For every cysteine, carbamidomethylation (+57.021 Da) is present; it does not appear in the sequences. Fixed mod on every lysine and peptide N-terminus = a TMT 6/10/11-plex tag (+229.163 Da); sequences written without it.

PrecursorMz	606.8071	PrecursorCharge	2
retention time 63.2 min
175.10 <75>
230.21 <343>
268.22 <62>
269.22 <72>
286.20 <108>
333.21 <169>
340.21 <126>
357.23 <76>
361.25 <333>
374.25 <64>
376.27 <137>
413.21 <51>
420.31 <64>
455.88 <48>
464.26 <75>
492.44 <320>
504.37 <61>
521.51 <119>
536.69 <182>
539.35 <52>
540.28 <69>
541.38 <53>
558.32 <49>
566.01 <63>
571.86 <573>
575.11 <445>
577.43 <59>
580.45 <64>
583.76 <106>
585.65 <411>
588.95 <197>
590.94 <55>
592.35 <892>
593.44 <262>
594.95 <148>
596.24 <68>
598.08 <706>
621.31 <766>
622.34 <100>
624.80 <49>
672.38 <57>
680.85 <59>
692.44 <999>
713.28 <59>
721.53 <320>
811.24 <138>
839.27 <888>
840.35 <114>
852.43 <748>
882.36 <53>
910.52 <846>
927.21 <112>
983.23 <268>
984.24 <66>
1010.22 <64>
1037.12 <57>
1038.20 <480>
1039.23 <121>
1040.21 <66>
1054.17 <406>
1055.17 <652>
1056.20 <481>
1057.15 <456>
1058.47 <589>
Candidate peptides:
* MMEAFAQR [99%]
PTMs: only the fixed ones; Intensity explained: 49%; Cleavages seen: 7 of 7; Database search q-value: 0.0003; Neutral mass: 1211.600 Da
Peak annotations: 692.44 -> b_4, 592.35 -> y_5, 839.27 -> b_5, 910.52 -> b_6, 621.31 -> b_3, 852.43 -> y_7, 598.08 -> parent-H2O 2+, 361.25 -> b_1, 721.53 -> y_6, 492.44 -> b_2, 333.21 -> a_1, 521.51 -> y_4, 840.35 -> b_5 13C, 286.20 -> y_2-NH3, 622.34 -> b_3 13C, 357.23 -> y_3-NH3, 175.10 -> y_1, 464.26 -> a_2, 374.25 -> y_3, 504.37 -> y_4-NH3

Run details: The sample is from Homo sapiens. Conditions of this sample: run type: fraction series; material: hiPSC-derived pancreatic endocrine cells and adult pancreatic islets (mixed in TMT pool); extract: basic pH reversed-phase peptide fraction. The proteins underwent trypsin digestion. Fragmentation: CID; instrument: Orbitrap Fusion. MS2 resolution: low (0.5 m/z tolerance).